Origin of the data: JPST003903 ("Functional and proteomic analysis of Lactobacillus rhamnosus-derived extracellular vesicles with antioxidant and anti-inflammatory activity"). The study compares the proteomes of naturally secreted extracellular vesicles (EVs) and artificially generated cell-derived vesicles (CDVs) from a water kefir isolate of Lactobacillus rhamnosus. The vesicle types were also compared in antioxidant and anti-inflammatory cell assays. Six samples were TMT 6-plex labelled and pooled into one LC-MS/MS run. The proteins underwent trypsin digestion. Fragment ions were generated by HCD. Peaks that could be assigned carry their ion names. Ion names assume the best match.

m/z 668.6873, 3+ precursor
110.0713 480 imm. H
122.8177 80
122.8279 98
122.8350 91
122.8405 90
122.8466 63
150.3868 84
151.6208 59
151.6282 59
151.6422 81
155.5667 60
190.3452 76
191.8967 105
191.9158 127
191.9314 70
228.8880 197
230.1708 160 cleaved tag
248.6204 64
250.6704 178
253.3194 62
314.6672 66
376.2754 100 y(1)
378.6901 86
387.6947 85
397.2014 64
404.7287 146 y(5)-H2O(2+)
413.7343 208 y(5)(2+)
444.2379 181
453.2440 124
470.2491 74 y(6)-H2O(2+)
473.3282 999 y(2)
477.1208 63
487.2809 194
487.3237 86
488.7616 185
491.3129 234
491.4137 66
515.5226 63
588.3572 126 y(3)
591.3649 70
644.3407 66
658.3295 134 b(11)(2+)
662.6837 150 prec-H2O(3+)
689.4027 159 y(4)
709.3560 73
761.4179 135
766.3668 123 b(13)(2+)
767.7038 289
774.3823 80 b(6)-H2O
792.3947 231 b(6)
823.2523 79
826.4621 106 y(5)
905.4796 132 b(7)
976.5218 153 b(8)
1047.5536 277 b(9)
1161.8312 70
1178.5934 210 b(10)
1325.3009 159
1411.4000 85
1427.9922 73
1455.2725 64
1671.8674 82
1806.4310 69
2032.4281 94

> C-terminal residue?
Lysine, written K.

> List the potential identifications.
[TMT6plex]-GTESSTLAAMHTDPK[TMT6plex] (confident)

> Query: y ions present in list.
y1, y2, y3, y4 and y5.

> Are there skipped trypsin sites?
None were missed.

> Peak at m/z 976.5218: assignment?
The peak at m/z 976.5218 is the ion b(8), which here means the first 8 residues (GTESSTLA), charge 1+.

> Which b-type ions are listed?
b6, b7, b8, b9, b10, b11 and b13.